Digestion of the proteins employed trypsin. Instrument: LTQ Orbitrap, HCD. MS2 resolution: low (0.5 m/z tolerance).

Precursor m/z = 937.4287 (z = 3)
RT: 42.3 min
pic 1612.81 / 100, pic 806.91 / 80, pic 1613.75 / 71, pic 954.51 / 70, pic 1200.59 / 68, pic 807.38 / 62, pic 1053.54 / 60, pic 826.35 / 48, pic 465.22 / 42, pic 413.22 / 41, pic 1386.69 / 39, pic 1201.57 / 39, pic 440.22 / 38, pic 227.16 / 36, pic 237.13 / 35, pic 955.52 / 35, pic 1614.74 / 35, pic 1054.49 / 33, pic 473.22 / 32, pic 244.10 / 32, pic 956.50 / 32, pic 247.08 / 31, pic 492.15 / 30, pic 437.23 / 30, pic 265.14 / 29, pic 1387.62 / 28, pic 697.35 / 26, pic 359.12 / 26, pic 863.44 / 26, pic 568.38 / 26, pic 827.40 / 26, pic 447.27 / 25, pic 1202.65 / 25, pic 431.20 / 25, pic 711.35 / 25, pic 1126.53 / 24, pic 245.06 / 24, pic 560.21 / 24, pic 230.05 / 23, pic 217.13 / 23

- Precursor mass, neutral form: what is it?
  2809.264 Da, from (m/z − 1.00728) × 3.

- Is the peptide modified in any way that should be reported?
  No, nothing to report.

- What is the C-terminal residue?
  Arginine (R).

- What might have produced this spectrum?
  YTFNEDEGELPEWFVQEEKQHR 99%

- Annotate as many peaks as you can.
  [(237.13, "a2"), (247.08, "b2-H2O"), (265.14, "b2"), (440.22, "y3"), (568.38, "y4"), (697.35, "y5"), (806.91, "y12^2"), (826.35, "y6"), (827.40, "y6 isotope"), (863.44, "y13^2"), (954.51, "y7"), (955.52, "y7 isotope"), (1053.54, "y8"), (1054.49, "y8 isotope"), (1200.59, "y9"), (1201.57, "y9 isotope"), (1386.69, "y10"), (1387.62, "y10 isotope"), (1612.81, "y12"), (1613.75, "y12 isotope")]

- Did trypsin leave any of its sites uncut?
  Missed cleavage count: 1; located after K19.

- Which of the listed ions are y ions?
  y3, y4, y5, y6, y7, y8, y9, y10, y12 and y13.

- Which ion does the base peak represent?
  m/z 1612.81 is assigned as y12, that is, the last 12 residues (PEWFVQEEKQHR), charge 1+.